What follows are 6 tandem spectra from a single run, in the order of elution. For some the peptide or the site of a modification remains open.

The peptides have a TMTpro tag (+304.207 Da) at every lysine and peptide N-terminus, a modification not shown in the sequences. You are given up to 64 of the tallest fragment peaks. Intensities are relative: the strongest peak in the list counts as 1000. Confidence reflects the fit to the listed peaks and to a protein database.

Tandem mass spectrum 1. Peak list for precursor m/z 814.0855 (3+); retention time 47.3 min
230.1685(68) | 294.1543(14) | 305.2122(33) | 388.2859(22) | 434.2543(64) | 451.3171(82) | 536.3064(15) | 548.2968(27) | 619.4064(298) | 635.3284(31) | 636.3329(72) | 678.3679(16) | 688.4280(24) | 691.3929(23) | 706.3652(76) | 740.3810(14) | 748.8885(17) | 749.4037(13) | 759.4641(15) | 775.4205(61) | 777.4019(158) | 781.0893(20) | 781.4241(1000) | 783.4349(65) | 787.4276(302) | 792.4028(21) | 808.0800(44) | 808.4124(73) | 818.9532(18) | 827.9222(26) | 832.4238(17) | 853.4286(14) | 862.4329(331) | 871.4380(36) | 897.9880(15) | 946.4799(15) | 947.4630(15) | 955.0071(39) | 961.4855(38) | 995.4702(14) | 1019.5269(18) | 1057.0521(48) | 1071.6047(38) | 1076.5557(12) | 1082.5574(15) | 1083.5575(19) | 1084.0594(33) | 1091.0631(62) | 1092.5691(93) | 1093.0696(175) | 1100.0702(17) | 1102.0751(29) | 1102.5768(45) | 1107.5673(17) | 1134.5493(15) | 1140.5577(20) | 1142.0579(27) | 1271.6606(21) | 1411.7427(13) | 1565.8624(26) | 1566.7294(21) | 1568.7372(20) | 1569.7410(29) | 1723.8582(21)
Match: ENSAAPSPGRPQSAS(+79.97)PAK, confident, 99%
Elemental formula: C88[13C]14H169N26[15N]4O36P
Error: -2.4 ppm
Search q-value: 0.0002
Precursor neutral mass: 2439.235 Da
Residues whose order the peaks leave open: P6-S7, P8-R10, P11-Q12, P16-A17
Marked peaks:
230.1685(68) <?> | 294.1543(14) <?> | 305.2122(33) <intact tag> | 388.2859(22) <?> | 434.2543(64) <b_1> | 451.3171(82) <y_1> | 536.3064(15) <y_8-H3PO4^2> | 548.2968(27) <b_2> | 619.4064(298) <y_3> | 635.3284(31) <b_3> | 636.3329(72) <b_10^2> | 678.3679(16) <a_4> | 688.4280(24) <y_4-H3PO4> | 691.3929(23) <y_11-H3PO4^2> | 706.3652(76) <b_4> | 740.3810(14) <y_11^2> | 748.8885(17) <b_12^2> | 749.4037(13) <a_5> | 759.4641(15) <y_5-H3PO4> | 775.4205(61) <?> | 777.4019(158) <b_5> | 781.0893(20) <?> | 781.4241(1000) <precursor-H3PO4^3> | 783.4349(65) <y_13-H3PO4^2> | 787.4276(302) <?> | 792.4028(21) <b_13^2> | 808.0800(44) <precursor-H2O^3> | 808.4124(73) <precursor-NH3^3> | 818.9532(18) <y_14-H3PO4^2> | 827.9222(26) <b_14^2> | 832.4238(17) <y_13^2> | 853.4286(14) <?> | 862.4329(331) <b_15-H3PO4^2> | 871.4380(36) <?> | 897.9880(15) <y_16-H3PO4^2> | 946.4799(15) <b_17-H3PO4^2> | 947.4630(15) <?> | 955.0071(39) <y_17-H3PO4^2> | 961.4855(38) <b_7> | 995.4702(14) <b_17^2> | 1019.5269(18) <?> | 1057.0521(48) <?> | 1071.6047(38) <y_8-H3PO4> | 1076.5557(12) <?> | 1082.5574(15) <?> | 1083.5575(19) <?> | 1084.0594(33) <?> | 1091.0631(62) <?> | 1092.5691(93) <?> | 1093.0696(175) <?> | 1100.0702(17) <?> | 1102.0751(29) <?> | 1102.5768(45) <?> | 1107.5673(17) <?> | 1134.5493(15) <?> | 1140.5577(20) <?> | 1142.0579(27) <?> | 1271.6606(21) <b_10> | 1411.7427(13) <?> | 1565.8624(26) <y_13-H3PO4> | 1566.7294(21) <?> | 1568.7372(20) <?> | 1569.7410(29) <?> | 1723.8582(21) <b_15-H3PO4>

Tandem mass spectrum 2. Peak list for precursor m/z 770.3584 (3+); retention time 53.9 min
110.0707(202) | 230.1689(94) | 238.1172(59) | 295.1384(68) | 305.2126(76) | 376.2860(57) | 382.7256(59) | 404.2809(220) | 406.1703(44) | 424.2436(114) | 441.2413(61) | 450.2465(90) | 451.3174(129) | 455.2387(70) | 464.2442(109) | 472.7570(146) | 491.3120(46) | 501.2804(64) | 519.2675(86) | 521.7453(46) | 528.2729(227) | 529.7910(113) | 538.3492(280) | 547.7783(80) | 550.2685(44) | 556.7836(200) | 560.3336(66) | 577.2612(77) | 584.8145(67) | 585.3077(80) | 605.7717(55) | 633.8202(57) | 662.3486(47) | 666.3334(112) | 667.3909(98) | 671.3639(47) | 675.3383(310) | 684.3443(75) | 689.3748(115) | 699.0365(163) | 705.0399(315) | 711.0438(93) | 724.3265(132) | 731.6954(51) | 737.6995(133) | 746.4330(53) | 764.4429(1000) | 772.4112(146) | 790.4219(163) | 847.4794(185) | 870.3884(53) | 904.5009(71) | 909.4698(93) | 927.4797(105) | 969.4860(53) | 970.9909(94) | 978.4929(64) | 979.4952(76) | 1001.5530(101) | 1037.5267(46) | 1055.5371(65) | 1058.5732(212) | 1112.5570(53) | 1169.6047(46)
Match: VSS(+79.97)ETHQGPGT(+79.97)PESK, probable, 95%
Elemental formula: C79[13C]14H153N21[15N]4O38P2
Error: -4.4 ppm
Precursor neutral mass: 2308.053 Da
Residues whose order the peaks leave open: S3-Q7, P9-T11
Marked peaks:
110.0707(202) <Imm-H> | 230.1689(94) <?> | 238.1172(59) <?> | 295.1384(68) <?> | 305.2126(76) <intact tag> | 376.2860(57) <a_1> | 382.7256(59) <y_4^2> | 404.2809(220) <b_1> | 406.1703(44) <?> | 424.2436(114) <y_5-H3PO4^2> | 441.2413(61) <?> | 450.2465(90) <?> | 451.3174(129) <y_1> | 455.2387(70) <?> | 464.2442(109) <b_6-H3PO4^2> | 472.7570(146) <?> | 491.3120(46) <b_2> | 501.2804(64) <y_7-H3PO4^2> | 519.2675(86) <?> | 521.7453(46) <?> | 528.2729(227) <b_7-H3PO4^2> | 529.7910(113) <y_8-H3PO4^2> | 538.3492(280) <y_2> | 547.7783(80) <?> | 550.2685(44) <y_7^2> | 556.7836(200) <b_8-H3PO4^2> | 560.3336(66) <b_3-H3PO4> | 577.2612(77) <b_7^2> | 584.8145(67) <?> | 585.3077(80) <?> | 605.7717(55) <b_8^2> | 633.8202(57) <b_10-H3PO4^2> | 662.3486(47) <y_10-H3PO4^2> | 666.3334(112) <?> | 667.3909(98) <y_3> | 671.3639(47) <?> | 675.3383(310) <?> | 684.3443(75) <?> | 689.3748(115) <b_4-H3PO4> | 699.0365(163) <?> | 705.0399(315) <?> | 711.0438(93) <?> | 724.3265(132) <b_11-H3PO4^2> | 731.6954(51) <?> | 737.6995(133) <precursor-H3PO4^3> | 746.4330(53) <y_4-H2O> | 764.4429(1000) <y_4> | 772.4112(146) <?> | 790.4219(163) <b_5-H3PO4> | 847.4794(185) <y_5-H3PO4> | 870.3884(53) <b_5-H2O> | 904.5009(71) <y_6-H3PO4> | 909.4698(93) <?> | 927.4797(105) <b_6-H3PO4> | 969.4860(53) <?> | 970.9909(94) <?> | 978.4929(64) <?> | 979.4952(76) <?> | 1001.5530(101) <y_7-H3PO4> | 1037.5267(46) <?> | 1055.5371(65) <b_7-H3PO4> | 1058.5732(212) <y_8-H3PO4> | 1112.5570(53) <b_8-H3PO4> | 1169.6047(46) <?>

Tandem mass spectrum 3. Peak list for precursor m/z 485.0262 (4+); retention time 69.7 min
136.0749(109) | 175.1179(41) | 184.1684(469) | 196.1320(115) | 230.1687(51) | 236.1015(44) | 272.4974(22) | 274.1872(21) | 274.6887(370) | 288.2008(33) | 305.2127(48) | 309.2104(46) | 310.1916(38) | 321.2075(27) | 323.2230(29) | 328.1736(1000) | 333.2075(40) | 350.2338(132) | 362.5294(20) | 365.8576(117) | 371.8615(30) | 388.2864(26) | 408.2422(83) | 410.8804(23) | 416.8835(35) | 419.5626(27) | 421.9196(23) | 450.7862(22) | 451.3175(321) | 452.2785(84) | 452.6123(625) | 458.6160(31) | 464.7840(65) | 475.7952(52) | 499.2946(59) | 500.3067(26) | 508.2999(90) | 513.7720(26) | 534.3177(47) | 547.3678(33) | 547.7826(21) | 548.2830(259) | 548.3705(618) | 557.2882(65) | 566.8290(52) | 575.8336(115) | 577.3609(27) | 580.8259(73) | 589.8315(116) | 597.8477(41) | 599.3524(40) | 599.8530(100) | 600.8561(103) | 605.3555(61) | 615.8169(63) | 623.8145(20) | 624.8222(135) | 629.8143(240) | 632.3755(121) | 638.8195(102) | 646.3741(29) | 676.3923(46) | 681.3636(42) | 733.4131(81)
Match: RRES(+79.97)LSYIPK, probable, 95%
Elemental formula: C71[13C]14H144N19[15N]4O25P
Error: -1.8 ppm
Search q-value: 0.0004
Precursor neutral mass: 1936.076 Da
Residues whose order the peaks leave open: R1-R2, E3-L5
Marked peaks:
136.0749(109) <Imm-Y> | 175.1179(41) <?> | 184.1684(469) <?> | 196.1320(115) <?> | 230.1687(51) <?> | 236.1015(44) <?> | 272.4974(22) <?> | 274.1872(21) <?> | 274.6887(370) <y_2^2> | 288.2008(33) <?> | 305.2127(48) <intact tag> | 309.2104(46) <b_2^2> | 310.1916(38) <?> | 321.2075(27) <?> | 323.2230(29) <?> | 328.1736(1000) <?> | 333.2075(40) <?> | 350.2338(132) <?> | 362.5294(20) <?> | 365.8576(117) <?> | 371.8615(30) <b_6^3> | 388.2864(26) <?> | 408.2422(83) <b_4-H3PO4^2> | 410.8804(23) <?> | 416.8835(35) <?> | 419.5626(27) <?> | 421.9196(23) <?> | 450.7862(22) <?> | 451.3175(321) <y_1> | 452.2785(84) <?> | 452.6123(625) <?> | 458.6160(31) <?> | 464.7840(65) <b_5-H3PO4^2> | 475.7952(52) <?> | 499.2946(59) <?> | 500.3067(26) <?> | 508.2999(90) <b_6-H3PO4^2> | 513.7720(26) <b_5^2> | 534.3177(47) <?> | 547.3678(33) <?> | 547.7826(21) <?> | 548.2830(259) <b_6-H2O^2> | 548.3705(618) <y_2> | 557.2882(65) <b_6^2> | 566.8290(52) <?> | 575.8336(115) <?> | 577.3609(27) <?> | 580.8259(73) <?> | 589.8315(116) <b_7-H3PO4^2> | 597.8477(41) <?> | 599.3524(40) <?> | 599.8530(100) <?> | 600.8561(103) <?> | 605.3555(61) <?> | 615.8169(63) <?> | 623.8145(20) <?> | 624.8222(135) <?> | 629.8143(240) <b_7-H2O^2> | 632.3755(121) <?> | 638.8195(102) <b_7^2> | 646.3741(29) <b_8-H3PO4^2> | 676.3923(46) <?> | 681.3636(42) <?> | 733.4131(81) <?>

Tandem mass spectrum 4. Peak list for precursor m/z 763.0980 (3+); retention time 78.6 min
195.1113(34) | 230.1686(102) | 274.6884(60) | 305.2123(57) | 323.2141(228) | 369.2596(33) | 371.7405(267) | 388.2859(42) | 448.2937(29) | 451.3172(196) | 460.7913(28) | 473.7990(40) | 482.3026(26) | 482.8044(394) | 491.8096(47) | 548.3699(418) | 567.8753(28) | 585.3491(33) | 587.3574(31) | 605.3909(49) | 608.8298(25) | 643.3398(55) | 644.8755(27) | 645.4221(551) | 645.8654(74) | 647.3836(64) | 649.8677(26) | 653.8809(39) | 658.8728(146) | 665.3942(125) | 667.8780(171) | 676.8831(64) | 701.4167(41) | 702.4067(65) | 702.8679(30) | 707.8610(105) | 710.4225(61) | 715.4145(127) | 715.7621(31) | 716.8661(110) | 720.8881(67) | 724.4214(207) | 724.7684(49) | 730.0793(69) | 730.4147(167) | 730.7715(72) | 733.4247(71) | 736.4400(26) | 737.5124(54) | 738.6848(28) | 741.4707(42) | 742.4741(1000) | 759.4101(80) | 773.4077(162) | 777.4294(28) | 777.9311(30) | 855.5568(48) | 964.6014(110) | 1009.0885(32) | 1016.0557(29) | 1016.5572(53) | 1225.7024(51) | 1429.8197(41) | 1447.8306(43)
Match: KGTS(+79.97)PGSELPPPK, confident, 98%
Elemental formula: C81[13C]21H171N18[15N]6O31P
Error: -3.7 ppm
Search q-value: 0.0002
Precursor neutral mass: 2286.272 Da
Residues whose order the peaks leave open: G2-T3, P5-G6, S7-E8
Marked peaks:
195.1113(34) <internal PP> | 230.1686(102) <?> | 274.6884(60) <y_2^2> | 305.2123(57) <intact tag> | 323.2141(228) <y_3^2> | 369.2596(33) <b_1^2> | 371.7405(267) <y_4^2> | 388.2859(42) <?> | 448.2937(29) <b_3^2> | 451.3172(196) <y_1> | 460.7913(28) <?> | 473.7990(40) <?> | 482.3026(26) <?> | 482.8044(394) <b_4-H3PO4^2> | 491.8096(47) <?> | 548.3699(418) <y_2> | 567.8753(28) <?> | 585.3491(33) <?> | 587.3574(31) <?> | 605.3909(49) <?> | 608.8298(25) <b_6^2> | 643.3398(55) <b_7-H2O^2> | 644.8755(27) <?> | 645.4221(551) <y_3> | 645.8654(74) <?> | 647.3836(64) <?> | 649.8677(26) <?> | 653.8809(39) <?> | 658.8728(146) <?> | 665.3942(125) <?> | 667.8780(171) <b_8-H3PO4^2> | 676.8831(64) <?> | 701.4167(41) <?> | 702.4067(65) <?> | 702.8679(30) <?> | 707.8610(105) <b_8-H2O^2> | 710.4225(61) <?> | 715.4145(127) <?> | 715.7621(31) <?> | 716.8661(110) <b_8^2> | 720.8881(67) <?> | 724.4214(207) <b_9-H3PO4^2> | 724.7684(49) <?> | 730.0793(69) <?> | 730.4147(167) <?> | 730.7715(72) <?> | 733.4247(71) <?> | 736.4400(26) <?> | 737.5124(54) <b_1> | 738.6848(28) <?> | 741.4707(42) <?> | 742.4741(1000) <y_4> | 759.4101(80) <?> | 773.4077(162) <b_9^2> | 777.4294(28) <?> | 777.9311(30) <?> | 855.5568(48) <y_5> | 964.6014(110) <b_4-H3PO4> | 1009.0885(32) <?> | 1016.0557(29) <?> | 1016.5572(53) <?> | 1225.7024(51) <y_9> | 1429.8197(41) <?> | 1447.8306(43) <b_9-H3PO4>

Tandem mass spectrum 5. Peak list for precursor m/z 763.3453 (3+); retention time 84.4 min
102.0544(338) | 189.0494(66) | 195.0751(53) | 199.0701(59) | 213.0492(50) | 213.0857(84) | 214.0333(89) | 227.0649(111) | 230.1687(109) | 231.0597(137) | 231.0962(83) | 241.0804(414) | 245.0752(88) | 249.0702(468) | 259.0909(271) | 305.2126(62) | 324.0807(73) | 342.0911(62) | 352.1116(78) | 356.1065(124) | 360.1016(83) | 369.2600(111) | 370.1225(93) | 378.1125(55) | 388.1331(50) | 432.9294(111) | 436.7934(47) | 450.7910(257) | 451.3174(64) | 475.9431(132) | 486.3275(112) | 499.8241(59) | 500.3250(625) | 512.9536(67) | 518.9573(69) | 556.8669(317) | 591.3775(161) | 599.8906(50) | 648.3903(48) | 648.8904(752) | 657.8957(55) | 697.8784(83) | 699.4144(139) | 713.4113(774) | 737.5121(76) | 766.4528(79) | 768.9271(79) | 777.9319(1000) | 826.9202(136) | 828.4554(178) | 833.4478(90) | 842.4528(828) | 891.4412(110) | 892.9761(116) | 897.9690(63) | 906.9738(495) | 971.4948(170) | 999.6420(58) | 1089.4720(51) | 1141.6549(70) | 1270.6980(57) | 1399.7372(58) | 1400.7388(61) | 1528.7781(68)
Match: KYVIS(+79.97)DEEEEEDD, confident, 99%
Elemental formula: C82[13C]14H149N16[15N]4O41P
Error: -6.0 ppm
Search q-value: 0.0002
Precursor neutral mass: 2287.014 Da
Residues whose order the peaks leave open: S5-D6
Marked peaks:
102.0544(338) <Imm-E> | 189.0494(66) <?> | 195.0751(53) <?> | 199.0701(59) <?> | 213.0492(50) <?> | 213.0857(84) <?> | 214.0333(89) <?> | 227.0649(111) <internal DE-H2O> | 230.1687(109) <?> | 231.0597(137) <y_2-H2O> | 231.0962(83) <internal EE-CO> | 241.0804(414) <internal EE-H2O> | 245.0752(88) <internal DE> | 249.0702(468) <y_2> | 259.0909(271) <internal EE> | 305.2126(62) <intact tag> | 324.0807(73) <?> | 342.0911(62) <?> | 352.1116(78) <?> | 356.1065(124) <?> | 360.1016(83) <y_3-H2O> | 369.2600(111) <b_1^2> | 370.1225(93) <internal EEE-H2O> | 378.1125(55) <y_3> | 388.1331(50) <internal EEE> | 432.9294(111) <?> | 436.7934(47) <?> | 450.7910(257) <b_2^2> | 451.3174(64) <?> | 475.9431(132) <?> | 486.3275(112) <?> | 499.8241(59) <?> | 500.3250(625) <b_3^2> | 512.9536(67) <?> | 518.9573(69) <?> | 556.8669(317) <b_4^2> | 591.3775(161) <b_5-H3PO4^2> | 599.8906(50) <?> | 648.3903(48) <?> | 648.8904(752) <b_6-H3PO4^2> | 657.8957(55) <?> | 697.8784(83) <b_6^2> | 699.4144(139) <?> | 713.4113(774) <b_7-H3PO4^2> | 737.5121(76) <b_1> | 766.4528(79) <?> | 768.9271(79) <?> | 777.9319(1000) <b_8-H3PO4^2> | 826.9202(136) <b_8^2> | 828.4554(178) <?> | 833.4478(90) <?> | 842.4528(828) <b_9-H3PO4^2> | 891.4412(110) <b_9^2> | 892.9761(116) <?> | 897.9690(63) <?> | 906.9738(495) <b_10-H3PO4^2> | 971.4948(170) <b_11-H3PO4^2> | 999.6420(58) <b_3> | 1089.4720(51) <?> | 1141.6549(70) <?> | 1270.6980(57) <?> | 1399.7372(58) <?> | 1400.7388(61) <?> | 1528.7781(68) <?>

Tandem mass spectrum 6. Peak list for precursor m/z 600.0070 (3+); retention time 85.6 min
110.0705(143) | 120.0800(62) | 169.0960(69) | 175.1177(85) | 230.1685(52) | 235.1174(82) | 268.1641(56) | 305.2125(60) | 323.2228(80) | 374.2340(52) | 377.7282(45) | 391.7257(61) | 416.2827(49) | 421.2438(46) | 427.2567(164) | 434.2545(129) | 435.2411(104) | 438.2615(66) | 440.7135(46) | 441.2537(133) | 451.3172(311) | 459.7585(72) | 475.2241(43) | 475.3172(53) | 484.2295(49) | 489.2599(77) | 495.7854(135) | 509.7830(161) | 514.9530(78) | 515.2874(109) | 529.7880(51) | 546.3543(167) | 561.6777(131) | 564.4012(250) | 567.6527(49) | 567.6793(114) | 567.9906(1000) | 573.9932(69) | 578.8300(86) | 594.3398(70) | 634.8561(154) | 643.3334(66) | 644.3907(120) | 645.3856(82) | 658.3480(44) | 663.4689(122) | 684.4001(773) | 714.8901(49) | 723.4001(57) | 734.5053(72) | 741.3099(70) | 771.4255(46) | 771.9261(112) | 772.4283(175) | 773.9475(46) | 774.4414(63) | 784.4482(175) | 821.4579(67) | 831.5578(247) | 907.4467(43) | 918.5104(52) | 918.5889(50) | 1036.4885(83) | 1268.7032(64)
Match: S(+79.97)LGTHSPAVLK, likely, 65%; alternatively SLGT(+79.97)HSPAVLK, unlikely, 30%
Positional isomers that this scan does not fully resolve.
Precursor neutral mass: 1796.999 Da
Marked peaks for the first candidate:
110.0705(143) <Imm-H> | 120.0800(62) <?> | 169.0960(69) <?> | 175.1177(85) <?> | 230.1685(52) <?> | 235.1174(82) <?> | 268.1641(56) <internal PAV> | 305.2125(60) <intact tag> | 323.2228(80) <?> | 374.2340(52) <?> | 377.7282(45) <?> | 391.7257(61) <b_5-H3PO4^2> | 416.2827(49) <y_5^2> | 421.2438(46) <?> | 427.2567(164) <?> | 434.2545(129) <?> | 435.2411(104) <b_6-H3PO4^2> | 438.2615(66) <?> | 440.7135(46) <b_5^2> | 441.2537(133) <?> | 451.3172(311) <y_1> | 459.7585(72) <?> | 475.2241(43) <b_6-H2O^2> | 475.3172(53) <?> | 484.2295(49) <b_6^2> | 489.2599(77) <?> | 495.7854(135) <?> | 509.7830(161) <?> | 514.9530(78) <?> | 515.2874(109) <?> | 529.7880(51) <?> | 546.3543(167) <?> | 561.6777(131) <?> | 564.4012(250) <y_2> | 567.6527(49) <?> | 567.6793(114) <?> | 567.9906(1000) <?> | 573.9932(69) <?> | 578.8300(86) <?> | 594.3398(70) <?> | 634.8561(154) <?> | 643.3334(66) <?> | 644.3907(120) <?> | 645.3856(82) <b_4-H3PO4> | 658.3480(44) <?> | 663.4689(122) <y_3> | 684.4001(773) <?> | 714.8901(49) <?> | 723.4001(57) <?> | 734.5053(72) <y_4> | 741.3099(70) <?> | 771.4255(46) <?> | 771.9261(112) <?> | 772.4283(175) <?> | 773.9475(46) <?> | 774.4414(63) <?> | 784.4482(175) <?> | 821.4579(67) <?> | 831.5578(247) <y_5> | 907.4467(43) <?> | 918.5104(52) <?> | 918.5889(50) <y_6> | 1036.4885(83) <?> | 1268.7032(64) <?>

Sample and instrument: Conditions of this sample: fraction: 5. Proteins were subjected to digestion with trypsin. Fragmentation used: HCD.